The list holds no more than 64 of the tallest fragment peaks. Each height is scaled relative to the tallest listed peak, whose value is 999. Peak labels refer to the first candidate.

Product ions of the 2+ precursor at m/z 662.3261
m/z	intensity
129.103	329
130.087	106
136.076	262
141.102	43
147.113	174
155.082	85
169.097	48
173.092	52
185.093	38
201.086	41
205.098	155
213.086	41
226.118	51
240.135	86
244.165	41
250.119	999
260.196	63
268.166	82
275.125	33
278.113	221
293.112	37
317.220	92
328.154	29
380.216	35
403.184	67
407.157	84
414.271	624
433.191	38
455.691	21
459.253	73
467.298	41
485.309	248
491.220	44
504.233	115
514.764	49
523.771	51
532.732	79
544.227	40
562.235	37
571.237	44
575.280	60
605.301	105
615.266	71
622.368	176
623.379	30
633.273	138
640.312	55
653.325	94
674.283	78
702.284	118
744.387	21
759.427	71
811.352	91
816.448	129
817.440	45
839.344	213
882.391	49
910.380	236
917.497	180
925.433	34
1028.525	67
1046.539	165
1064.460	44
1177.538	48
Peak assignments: 147.11: y1, 260.20: y2, 317.22: y3, 414.27: y4, 485.31: y5, 622.37: y6, 759.43: y7, 380.22: y7^2, 816.45: y8, 917.50: y9, 459.25: y9^2, 1046.54: y10, 523.77: y10^2, 605.30: y11^2, 278.11: b2, 407.16: b3, 702.28: b6, 839.34: b7, 910.38: b8, 455.69: b8^2, 1064.46: b10, 532.73: b10^2, 1177.54: b11, 129.10: y1-H2O, 130.09: y1-NH3, 1028.53: y10-H2O, 514.76: y10-H2O^2, 250.12: a2, 811.35: a7, 882.39: a8, 653.33: prec-H2O^2, 141.10: internal AP-CO, 155.08: internal PG, 169.10: internal AP, 226.12: internal APG, 268.17: internal PGL, 275.13: internal HH, 293.11: internal YE, 403.18: internal GHHA, 136.08: imm(Y)
Best candidate: (+57.02)-GYETGHHAPGLK
Estimated confidence: high
PTMs: carbamidomethylation on the N-terminus
Chemical formula: C58H86N18O18
Calculated monoisotopic mass: 1322.6367 Da
Error: +0.7 ppm
Bond coverage: 11 of 11
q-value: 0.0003
Order taken from the database: none

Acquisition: The sample is from Homo sapiens. The sample: material: lens fiber cells; extract: urea-insoluble fraction. The protease here was trypsin. Fragment spectra were generated by HCD and measured on Q Exactive.